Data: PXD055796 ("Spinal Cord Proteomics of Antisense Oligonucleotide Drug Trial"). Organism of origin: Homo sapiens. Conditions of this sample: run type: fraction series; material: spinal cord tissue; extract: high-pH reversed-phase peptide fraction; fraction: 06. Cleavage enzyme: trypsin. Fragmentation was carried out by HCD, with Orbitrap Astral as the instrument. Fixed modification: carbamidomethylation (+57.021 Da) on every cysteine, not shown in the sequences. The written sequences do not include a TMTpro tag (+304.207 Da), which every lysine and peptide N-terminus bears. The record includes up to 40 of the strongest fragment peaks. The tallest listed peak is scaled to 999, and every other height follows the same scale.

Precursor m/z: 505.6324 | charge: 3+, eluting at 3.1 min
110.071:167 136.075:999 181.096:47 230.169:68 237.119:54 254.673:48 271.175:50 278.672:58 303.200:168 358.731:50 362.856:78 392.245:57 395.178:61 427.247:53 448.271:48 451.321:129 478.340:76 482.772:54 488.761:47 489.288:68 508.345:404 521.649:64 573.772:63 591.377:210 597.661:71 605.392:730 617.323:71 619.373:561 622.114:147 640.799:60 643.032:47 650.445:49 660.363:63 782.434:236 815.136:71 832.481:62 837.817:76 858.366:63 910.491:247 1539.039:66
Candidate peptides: {"SNLYQPGK": 0.98}
Theoretical neutral mass: 1513.8750 Da | Bonds covered: 6 of 7 | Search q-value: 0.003 | Protein match: Contactin-associated protein-like 4 (CNTNAP4, Q9C0A0) | Neutral mass: 1513.875 Da
Matched peaks: imm Y = 136.075, y2^2+ = 254.673, y3^2+ = 303.200, b1 = 392.245, y1 = 451.321, y2 = 508.345, a3 = 591.377, y3 = 605.392, b3 = 619.373, b4 = 782.434, b5 = 910.491